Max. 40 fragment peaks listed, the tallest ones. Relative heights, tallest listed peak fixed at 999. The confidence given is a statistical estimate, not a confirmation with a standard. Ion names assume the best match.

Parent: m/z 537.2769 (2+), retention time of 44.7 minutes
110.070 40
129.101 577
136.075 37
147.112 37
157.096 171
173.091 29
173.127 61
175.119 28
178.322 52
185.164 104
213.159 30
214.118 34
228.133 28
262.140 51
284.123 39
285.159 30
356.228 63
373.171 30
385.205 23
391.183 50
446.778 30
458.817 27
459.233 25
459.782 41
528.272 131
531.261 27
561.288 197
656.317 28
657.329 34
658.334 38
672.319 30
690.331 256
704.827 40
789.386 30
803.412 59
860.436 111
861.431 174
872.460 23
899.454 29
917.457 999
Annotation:
- y9, 917.457
- a2, 129.101
- y6, 690.331
- y5, 561.288
- b2, 157.096
- prec-H2O²⁺, 528.272
- y8, 860.436
- y7, 803.412
- y2, 262.140
- y3, 391.183
- y1, 147.112
- b3, 214.118
- y3-H2O, 373.171
- y6-H2O, 672.319
- y9-H2O, 899.454
- internal GGL, 228.133
- y9²⁺, 459.233
Proposed peptide: GVGGLEGLEDK, probability 99%
PTMs: none | Molecular formula: C45H76N12O18 | Monoisotopic mass: 1072.5401 Da | Share of listed intensity explained: 73% | Bonds covered: 8 of 10 | Neutral mass: 1072.539 Da | Stretches of unproven order: G1-V2, G7-L8

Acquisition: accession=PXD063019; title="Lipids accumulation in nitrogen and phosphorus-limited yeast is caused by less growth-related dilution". Species listed for the study: Yarrowia lipolytica and Rhodotorula toruloides. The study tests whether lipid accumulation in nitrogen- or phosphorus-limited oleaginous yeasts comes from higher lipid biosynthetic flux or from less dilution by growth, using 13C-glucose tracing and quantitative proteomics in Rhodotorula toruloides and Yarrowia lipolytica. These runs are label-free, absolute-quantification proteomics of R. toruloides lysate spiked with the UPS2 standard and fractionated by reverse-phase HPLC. Sample details: strain: IFO0880; material: cells; method: label-free data-dependent acquisition, Orbitrap Fusion Lumos. The protein sample was treated with trypsin for digestion. Fragmentation method: HCD.